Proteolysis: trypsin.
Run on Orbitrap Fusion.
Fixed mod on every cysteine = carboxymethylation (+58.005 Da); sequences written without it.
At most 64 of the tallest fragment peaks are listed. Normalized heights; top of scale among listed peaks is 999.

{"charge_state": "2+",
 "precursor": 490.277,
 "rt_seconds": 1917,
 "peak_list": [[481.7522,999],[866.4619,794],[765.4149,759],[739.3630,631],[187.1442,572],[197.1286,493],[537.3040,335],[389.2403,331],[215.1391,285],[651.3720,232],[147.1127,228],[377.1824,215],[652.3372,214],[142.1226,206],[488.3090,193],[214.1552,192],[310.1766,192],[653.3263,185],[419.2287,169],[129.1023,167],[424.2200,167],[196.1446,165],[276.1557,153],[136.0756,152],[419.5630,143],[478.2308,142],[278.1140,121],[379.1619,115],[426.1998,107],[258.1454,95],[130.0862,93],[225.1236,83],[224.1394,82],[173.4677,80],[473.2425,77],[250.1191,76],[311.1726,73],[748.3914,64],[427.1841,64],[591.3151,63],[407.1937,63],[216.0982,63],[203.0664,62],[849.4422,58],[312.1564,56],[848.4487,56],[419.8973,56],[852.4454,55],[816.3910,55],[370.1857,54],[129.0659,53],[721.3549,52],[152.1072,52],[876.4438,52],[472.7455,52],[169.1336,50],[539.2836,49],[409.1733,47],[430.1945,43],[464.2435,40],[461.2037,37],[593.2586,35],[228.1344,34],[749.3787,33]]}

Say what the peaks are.
147.1127 (y1+) | 276.1557 (y2+) | 389.2403 (y3+) | 488.3090 (y4+) | 651.3720 (y5+) | 765.4149 (y6+) | 866.4619 (y7+) | 215.1391 (b2+) | 591.3151 (b5+) | 129.1023 (y1-H2O+) | 130.0862 (y1-NH3+) | 258.1454 (y2-H2O+) | 748.3914 (y6-NH3+) | 848.4487 (y7-H2O+) | 849.4422 (y7-NH3+) | 197.1286 (b2-H2O+) | 311.1726 (b3-H2O+) | 312.1564 (b3-NH3+) | 187.1442 (a2+) | 216.0982 (int(TN)) | 250.1191 (int(NY-CO)) | 278.1140 (int(NY)) | 377.1824 (int(NYV)) | 379.1619 (int(TNY)) | 478.2308 (int(TNYV)) | 136.0756 (immonium Y)

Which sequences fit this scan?
ITNYVIEK [99%]